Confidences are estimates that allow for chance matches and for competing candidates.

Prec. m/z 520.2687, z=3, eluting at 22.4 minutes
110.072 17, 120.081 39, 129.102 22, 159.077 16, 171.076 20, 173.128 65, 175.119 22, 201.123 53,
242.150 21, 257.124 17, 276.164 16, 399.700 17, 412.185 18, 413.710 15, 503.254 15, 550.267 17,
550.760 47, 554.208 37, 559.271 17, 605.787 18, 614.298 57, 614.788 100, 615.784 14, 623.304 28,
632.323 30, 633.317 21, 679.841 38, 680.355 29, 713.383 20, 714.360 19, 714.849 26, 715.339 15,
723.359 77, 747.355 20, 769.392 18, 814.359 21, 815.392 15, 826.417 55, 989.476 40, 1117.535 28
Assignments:
m/z 175.119: y1 +R
m/z 276.164: y2 +T
m/z 769.392: y6
m/z 826.417: y7 +G
m/z 413.710: y7++
m/z 989.476: y8 +Y
m/z 1117.535: y9 +Q
m/z 559.271: y9++
m/z 623.304: y10++ +Q
m/z 679.841: y11++ +I
m/z 723.359: y12++ +S
m/z 201.123: b2 +IS
m/z 550.267: y9-H2O++
m/z 550.760: y9-NH3++
m/z 614.298: y10-H2O++
m/z 614.788: y10-NH3++
m/z 714.360: y12-H2O++
m/z 714.849: y12-NH3++
m/z 633.317: b11-H2O++
m/z 173.128: a2
m/z 242.150: internal IQ
m/z 257.124: internal QQ
m/z 110.072: immonium H
Match: ISIQQYGHQEVTR (very high)
Modified residues: none; Formula: C67H107N21O22; Error: -3.6 ppm; Explained intensity: 69%; Bonds covered: 9 of 12; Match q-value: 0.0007; Measured neutral mass: 1557.784 Da; Specificity: one end was not made by the enzyme

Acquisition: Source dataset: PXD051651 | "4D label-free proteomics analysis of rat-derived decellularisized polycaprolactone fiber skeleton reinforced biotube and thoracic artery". The sample originates from Rattus norvegicus. Recorded for this sample: material: decellularized polycaprolactone fiber reinforced biotube. Cleavage enzyme: trypsin. MS/MS on Orbitrap Fusion, fragmentation by HCD.